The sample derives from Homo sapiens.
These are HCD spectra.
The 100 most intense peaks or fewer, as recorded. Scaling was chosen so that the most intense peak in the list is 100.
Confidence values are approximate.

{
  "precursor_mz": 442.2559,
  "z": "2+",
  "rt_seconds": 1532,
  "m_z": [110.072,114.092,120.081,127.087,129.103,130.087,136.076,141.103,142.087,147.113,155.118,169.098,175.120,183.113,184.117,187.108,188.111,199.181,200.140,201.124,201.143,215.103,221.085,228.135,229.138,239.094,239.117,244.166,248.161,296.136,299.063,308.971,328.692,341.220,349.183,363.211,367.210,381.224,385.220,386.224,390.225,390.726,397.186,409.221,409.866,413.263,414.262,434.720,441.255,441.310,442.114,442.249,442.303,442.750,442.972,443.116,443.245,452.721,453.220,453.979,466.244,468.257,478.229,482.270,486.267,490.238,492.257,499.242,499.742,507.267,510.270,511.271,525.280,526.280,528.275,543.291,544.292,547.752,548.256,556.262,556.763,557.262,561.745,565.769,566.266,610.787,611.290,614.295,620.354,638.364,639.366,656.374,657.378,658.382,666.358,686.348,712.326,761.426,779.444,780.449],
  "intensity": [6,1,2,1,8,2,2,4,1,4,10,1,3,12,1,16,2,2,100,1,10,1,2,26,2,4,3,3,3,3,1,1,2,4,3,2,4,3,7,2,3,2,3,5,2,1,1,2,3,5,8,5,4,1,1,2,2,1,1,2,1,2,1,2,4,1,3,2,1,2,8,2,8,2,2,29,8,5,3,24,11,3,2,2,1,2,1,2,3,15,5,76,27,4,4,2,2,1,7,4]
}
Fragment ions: imm. H = 110.072; y1-H2O = 129.103; y1-NH3 = 130.087; y1 = 147.113; a2 = 200.140; a2 isotope = 201.143; b2 = 228.135; b2 isotope = 229.138; internal TH = 239.117; y2 = 248.161; internal GTH = 296.136; y6++ = 328.692; b3 = 341.220; y3-H2O = 367.210; y3 = 385.220; y3 isotope = 386.224; internal GTHT = 397.186; internal LGTH = 409.221; y4-H2O = 468.257; y4 = 486.267; y5-H2O = 525.280; y5-H2O isotope = 526.280; y5 = 543.291; y5 isotope = 544.292; y6-H2O = 638.364; y6-H2O isotope = 639.366; y6 = 656.374; y6 isotope = 657.378; y6 2nd isotope = 658.382
Candidate: NILGTHTK - 0.99
Mods: none
Molecular formula: C38H66N12O12
Theoretical neutral mass: 882.4923 Da
Matched intensity: 63%
Bond coverage: 6 of 7
Measured neutral mass: 882.497 Da